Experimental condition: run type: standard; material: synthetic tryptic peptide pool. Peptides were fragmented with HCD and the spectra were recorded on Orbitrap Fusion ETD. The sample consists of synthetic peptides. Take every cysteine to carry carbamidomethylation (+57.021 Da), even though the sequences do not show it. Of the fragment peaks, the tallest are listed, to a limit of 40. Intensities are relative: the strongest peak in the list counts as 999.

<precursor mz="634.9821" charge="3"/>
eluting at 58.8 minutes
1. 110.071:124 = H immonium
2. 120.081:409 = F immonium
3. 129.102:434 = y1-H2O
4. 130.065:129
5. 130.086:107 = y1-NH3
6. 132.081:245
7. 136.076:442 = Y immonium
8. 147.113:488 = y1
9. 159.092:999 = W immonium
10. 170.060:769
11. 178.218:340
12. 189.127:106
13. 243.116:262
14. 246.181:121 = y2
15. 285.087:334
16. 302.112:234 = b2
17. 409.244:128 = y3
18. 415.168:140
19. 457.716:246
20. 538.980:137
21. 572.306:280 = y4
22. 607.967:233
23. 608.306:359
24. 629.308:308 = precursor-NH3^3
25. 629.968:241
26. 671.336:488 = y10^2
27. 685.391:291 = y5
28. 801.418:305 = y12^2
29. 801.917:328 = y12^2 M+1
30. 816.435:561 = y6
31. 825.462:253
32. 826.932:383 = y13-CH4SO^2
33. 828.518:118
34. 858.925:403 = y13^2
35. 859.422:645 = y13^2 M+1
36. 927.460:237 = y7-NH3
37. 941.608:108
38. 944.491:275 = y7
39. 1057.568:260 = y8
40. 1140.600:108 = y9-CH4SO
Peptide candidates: {"WDFIHM(ox)IQMLYYVK": "confident"}
PTMs: oxidation on M6
Theoretical neutral mass: 1901.9208 Da
Bonds covered: 11 of 13
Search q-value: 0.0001